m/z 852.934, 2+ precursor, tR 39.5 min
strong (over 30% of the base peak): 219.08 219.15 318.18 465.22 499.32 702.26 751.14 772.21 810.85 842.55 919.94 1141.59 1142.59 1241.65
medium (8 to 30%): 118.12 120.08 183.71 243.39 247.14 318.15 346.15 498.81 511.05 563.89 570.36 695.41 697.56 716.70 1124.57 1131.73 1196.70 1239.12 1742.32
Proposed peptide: FVAM[Oxidation]VGDGINDAPALAK
Conf.: fairly confident, 90%
Alternative assignments: none found
Elemental formula: C75H121N19O24S
Calculated mass: 1703.8553 Da
Source protein: Copper-exporting P-type ATPase (CD630_21150, Q185Q4)
Residues: 711-727
Measured neutral mass: 1703.853 Da
Interpreted peaks: 499.32 y5, 570.36 y6, 1141.59 y12, 247.14 b2, 318.18 b3, 465.22 b4, 1124.57 y12-NH3, 219.15 a2, 318.15 internal-VAM[Oxidation], 120.08 Imm-F, 1142.59 y12 isotope

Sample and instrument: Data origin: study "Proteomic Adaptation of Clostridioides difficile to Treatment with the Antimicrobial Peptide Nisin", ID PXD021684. Organism(s): Clostridioides difficile 630. Sonication lysis, membrane enrichment by ultracentrifugation with high-salt/carbonate washes, cytosolic supernatant; SDS-PAGE, lanes cut into slices, in-gel trypsin digestion; nanoLC C18 80 min gradient; cytosol on LTQ Orbitrap XL top5, membrane on Q Exactive top10. Sample conditions: strain: 630Δerm; genotype: wild type; material: cells; medium: brain heart infusion; treatment: none (control, before nisin); time: 0 min; extract: membrane fraction; method: Q Exactive, top10 DDA. The digesting enzyme was trypsin. Acquired with HCD fragmentation.